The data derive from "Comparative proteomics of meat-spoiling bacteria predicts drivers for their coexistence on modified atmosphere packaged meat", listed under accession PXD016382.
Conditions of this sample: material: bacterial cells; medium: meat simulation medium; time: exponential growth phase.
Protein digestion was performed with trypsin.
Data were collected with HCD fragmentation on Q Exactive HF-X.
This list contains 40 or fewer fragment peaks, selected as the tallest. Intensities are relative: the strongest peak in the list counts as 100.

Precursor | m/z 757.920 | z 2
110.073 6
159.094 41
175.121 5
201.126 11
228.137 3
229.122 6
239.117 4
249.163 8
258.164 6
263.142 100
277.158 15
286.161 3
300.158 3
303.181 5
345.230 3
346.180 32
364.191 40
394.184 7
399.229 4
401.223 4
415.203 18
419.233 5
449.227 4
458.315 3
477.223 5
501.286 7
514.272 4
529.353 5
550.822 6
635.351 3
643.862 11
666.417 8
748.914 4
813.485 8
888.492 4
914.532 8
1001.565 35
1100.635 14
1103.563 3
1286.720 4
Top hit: DIWVSTFHALAVR (0.99)
Elemental formula: C71H107N19O18
Share of listed intensity explained: 47%
Observed mass: 1513.825 Da
Order not fixed by the main ion series: D1-I2, A11-V12
Fragment matches: 159.094 is imm. W, 1001.565 is y9, 415.203 is b3, 1100.635 is y10, 201.126 is a2, 643.862 is y11^2, 666.417 is y6, 914.532 is y8, 813.485 is y7, 501.286 is y9^2, 258.164 is int(WV-CO), 229.122 is b2, 110.073 is imm. H, 550.822 is y10^2, 175.121 is y1, 529.353 is y5, 1286.720 is y11, 514.272 is b4, 748.914 is p-H2O^2, 635.351 is y11-NH3^2, 458.315 is y4, 345.230 is y3, 286.161 is int(WV)